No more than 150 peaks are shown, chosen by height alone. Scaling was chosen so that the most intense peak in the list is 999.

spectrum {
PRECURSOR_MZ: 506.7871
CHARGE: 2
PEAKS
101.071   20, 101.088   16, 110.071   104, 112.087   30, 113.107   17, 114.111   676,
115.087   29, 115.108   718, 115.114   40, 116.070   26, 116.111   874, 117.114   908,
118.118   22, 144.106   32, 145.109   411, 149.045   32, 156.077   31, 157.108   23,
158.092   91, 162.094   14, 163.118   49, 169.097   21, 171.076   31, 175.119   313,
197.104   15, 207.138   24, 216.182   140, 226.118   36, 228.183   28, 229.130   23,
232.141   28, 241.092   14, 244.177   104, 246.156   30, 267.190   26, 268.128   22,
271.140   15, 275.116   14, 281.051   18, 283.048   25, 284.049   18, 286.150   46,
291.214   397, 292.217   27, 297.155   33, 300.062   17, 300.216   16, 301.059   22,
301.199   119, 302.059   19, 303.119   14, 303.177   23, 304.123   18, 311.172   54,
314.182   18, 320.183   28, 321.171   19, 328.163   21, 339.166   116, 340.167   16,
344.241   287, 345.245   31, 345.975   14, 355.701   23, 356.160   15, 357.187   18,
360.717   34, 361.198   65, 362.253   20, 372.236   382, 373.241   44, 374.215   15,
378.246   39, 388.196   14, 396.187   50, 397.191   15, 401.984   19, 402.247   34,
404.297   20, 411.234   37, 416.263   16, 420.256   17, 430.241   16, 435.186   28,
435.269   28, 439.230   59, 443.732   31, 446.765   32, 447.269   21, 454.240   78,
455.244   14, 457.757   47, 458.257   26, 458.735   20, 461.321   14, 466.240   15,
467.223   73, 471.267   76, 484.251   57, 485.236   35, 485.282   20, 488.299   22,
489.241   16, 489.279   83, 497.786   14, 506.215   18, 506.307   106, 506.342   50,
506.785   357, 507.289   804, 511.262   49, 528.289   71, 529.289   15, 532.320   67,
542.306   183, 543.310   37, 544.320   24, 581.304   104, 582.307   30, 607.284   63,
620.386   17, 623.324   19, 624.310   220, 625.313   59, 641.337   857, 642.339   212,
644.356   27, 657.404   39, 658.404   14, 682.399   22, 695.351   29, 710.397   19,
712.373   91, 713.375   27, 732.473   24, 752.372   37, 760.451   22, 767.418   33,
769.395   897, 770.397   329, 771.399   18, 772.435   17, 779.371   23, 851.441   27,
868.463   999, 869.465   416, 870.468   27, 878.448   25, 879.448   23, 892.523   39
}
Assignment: (itraq4)-VGAP(ox)GPAGAR
Match probability: 90%
Chemical formula: C40[13C]3H73N14[15N]O13
Monoisotopic mass: 1011.5583 Da
Organism: Mus musculus
Ions assigned:
- imm R-17, 112.087
- tag reporter, 114.111
- tag reporter, 115.108
- tag reporter, 115.114
- tag reporter, 116.111
- tag reporter, 117.114
- tag reporter isotope, 118.118
- cleaved tag, 145.109
- y1-18, 157.108
- y1-17, 158.092
- int. PA, 169.097
- int. P(ox)G, 171.076
- y1, 175.119
- a1, 216.182
- int. GPA, 226.118
- y2-17, 229.130
- b1, 244.177
- y2, 246.156
- int. P(ox)GP, 268.128
- y3-17, 286.150
- int. PAGA, 297.155
- b2, 301.199
- y3, 303.177
- y7^2+, 321.171
- int. AP(ox)GP, 339.166
- int. AP(ox)GP isotope, 340.167
- a3, 344.241
- a3 isotope, 345.245
- y4-17, 357.187
- b3, 372.236
- b3 isotope, 373.241
- y4, 374.215
- int. P(ox)GPAG, 396.187
- int. P(ox)GPAG isotope, 397.191
- y5-17, 454.240
- y5-17 isotope, 455.244
- int. P(ox)GPAGA, 467.223
- y5, 471.267
- b4, 485.282
- p-18^2+, 497.786
- p^2+, 506.785
- y6-17, 511.262
- y6, 528.289
- y6 isotope, 529.289
- b5, 542.306
- b5 isotope, 543.310
- y7-17, 624.310
- y7-17 isotope, 625.313
- y7, 641.337
- y7 isotope, 642.339
- a7, 682.399
- y8-17, 695.351
- b7, 710.397
- y8, 712.373
- y8 isotope, 713.375
- y9-17, 752.372
- b8, 767.418
- y9, 769.395
- y9 isotope, 770.397
- y9 2nd isotope, 771.399

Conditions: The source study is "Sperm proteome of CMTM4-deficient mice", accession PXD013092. The sample originates from Mus musculus. The proteins had been digested by trypsin. Acquisition instrument: Q Exactive.